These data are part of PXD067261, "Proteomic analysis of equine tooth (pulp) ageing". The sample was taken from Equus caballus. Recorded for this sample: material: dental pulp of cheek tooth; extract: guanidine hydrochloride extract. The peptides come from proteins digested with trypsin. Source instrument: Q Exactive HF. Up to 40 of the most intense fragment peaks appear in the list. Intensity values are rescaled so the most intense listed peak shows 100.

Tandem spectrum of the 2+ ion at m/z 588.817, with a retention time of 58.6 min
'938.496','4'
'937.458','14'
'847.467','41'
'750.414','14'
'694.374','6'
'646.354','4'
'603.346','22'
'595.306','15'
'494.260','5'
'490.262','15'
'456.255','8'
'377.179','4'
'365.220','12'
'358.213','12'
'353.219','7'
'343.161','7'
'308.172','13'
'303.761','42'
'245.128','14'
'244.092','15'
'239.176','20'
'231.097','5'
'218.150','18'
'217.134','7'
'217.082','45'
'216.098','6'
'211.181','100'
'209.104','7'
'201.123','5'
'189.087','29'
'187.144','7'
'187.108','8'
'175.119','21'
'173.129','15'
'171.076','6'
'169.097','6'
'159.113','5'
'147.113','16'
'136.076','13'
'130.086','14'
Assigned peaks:
- 175.119: y1 +R
- 377.179: y3 +SD
- 490.262: y4 +I
- 603.346: y5 +L
- 750.414: y6 +F
- 847.467: y7 +P
- 217.082: b2 +SE
- 189.087: a2
- 358.213: int IPF
Best match: SEIPFLISDR
Reliability: 0.99
Modified residues: none | Elemental formula: C53H85N13O17 | Explained intensity: 32% | Bonds covered: 7 of 9 | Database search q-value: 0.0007 | Source protein: Desmoglein 2 (DSG2, A0A3Q2ICB7) | Protein positions: 629-638 | Species: Equus caballus | Neutral mass: 1175.619 Da | Order not shown by the fragments: S1-E2, S8-D9